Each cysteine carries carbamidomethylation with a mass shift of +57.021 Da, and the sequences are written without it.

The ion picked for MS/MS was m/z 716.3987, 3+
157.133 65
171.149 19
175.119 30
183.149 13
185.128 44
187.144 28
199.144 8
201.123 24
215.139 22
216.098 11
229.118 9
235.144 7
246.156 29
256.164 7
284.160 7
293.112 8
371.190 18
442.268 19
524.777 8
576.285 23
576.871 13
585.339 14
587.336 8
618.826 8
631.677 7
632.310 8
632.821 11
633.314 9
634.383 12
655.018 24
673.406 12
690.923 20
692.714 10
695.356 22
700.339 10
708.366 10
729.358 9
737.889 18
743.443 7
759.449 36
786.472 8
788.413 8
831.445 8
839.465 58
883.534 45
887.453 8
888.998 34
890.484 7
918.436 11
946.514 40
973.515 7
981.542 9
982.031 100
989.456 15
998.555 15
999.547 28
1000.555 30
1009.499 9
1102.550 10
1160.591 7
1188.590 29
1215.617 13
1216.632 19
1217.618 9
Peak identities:
175.119 → y(1) +R
673.406 → y(6)
786.472 → y(7) +L
883.534 → y(8) +P
442.268 → y(8) 2+
576.871 → y(10) 2+ +RI
634.383 → y(11) 2+ +D
690.923 → y(12) 2+ +L
759.449 → y(13) 2+ +H
839.465 → y(14) 2+ +C
888.998 → y(15) 2+ +V
946.514 → y(16) 2+ +D
982.031 → y(17) 2+ +A
655.018 → y(17) 3+
692.714 → y(18) 3+ +L
185.128 → b(2) +AL
256.164 → b(3) +A
371.190 → b(4) +D
576.285 → b(10) 2+
632.821 → b(11) 2+ +I
737.889 → b(13) 2+ +PL
585.339 → y(5)-NH3
973.515 → y(17)-NH3 2+
157.133 → a(2)
201.123 → internal-SL
229.118 → internal-LD
Best hit: ALADVCHLDRIPLANSLLR 0.99
Chemical formula: C93H159N29O27S
Explained intensity: 59%
Backbone bonds with an ion: 14 of 18
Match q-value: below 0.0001
Measured neutral mass: 2146.174 Da
Stretches of unproven order: A14-L18

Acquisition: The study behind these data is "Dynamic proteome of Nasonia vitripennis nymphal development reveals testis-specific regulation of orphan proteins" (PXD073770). Sample origin: Nasonia vitripennis. The sample was digested using trypsin. Data were collected on Q Exactive HF.